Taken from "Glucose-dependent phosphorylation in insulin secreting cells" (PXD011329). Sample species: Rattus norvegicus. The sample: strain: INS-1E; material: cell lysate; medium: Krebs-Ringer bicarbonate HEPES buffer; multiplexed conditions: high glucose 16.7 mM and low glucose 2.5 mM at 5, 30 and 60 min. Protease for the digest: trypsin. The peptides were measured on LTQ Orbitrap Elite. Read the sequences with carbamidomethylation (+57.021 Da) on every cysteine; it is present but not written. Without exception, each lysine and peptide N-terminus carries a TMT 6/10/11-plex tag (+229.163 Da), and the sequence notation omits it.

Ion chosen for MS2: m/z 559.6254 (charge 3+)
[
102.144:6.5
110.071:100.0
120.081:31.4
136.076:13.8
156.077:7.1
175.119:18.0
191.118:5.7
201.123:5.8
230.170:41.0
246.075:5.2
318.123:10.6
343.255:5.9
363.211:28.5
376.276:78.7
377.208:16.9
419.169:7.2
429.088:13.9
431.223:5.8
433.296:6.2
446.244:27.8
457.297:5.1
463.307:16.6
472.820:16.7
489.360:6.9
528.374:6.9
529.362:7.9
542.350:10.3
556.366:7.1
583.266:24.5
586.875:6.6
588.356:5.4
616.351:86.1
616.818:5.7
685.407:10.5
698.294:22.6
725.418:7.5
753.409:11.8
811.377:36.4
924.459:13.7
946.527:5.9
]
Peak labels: imm(H) (110.071), b4 (616.351), tag ion (230.170), y6 (811.377), imm(F) (120.081), b2 (446.244), y4 (583.266), y5 (698.294), y1 (175.119), b5++ (377.208), y7 (924.459), b5 (753.409), y2-NH3 (318.123), a5 (725.418), y3-NH3 (419.169), a4 (588.356)
Proposed peptides: {"TDLGHILDFTCR": 0.99}
Modified residues: only the fixed ones; Molecular formula: C70[13C]4H118N19[15N]O22S; Precursor mass error: -0.7 ppm; Explained intensity: 61%; Organism: Rattus norvegicus; Neutral mass: 1675.854 Da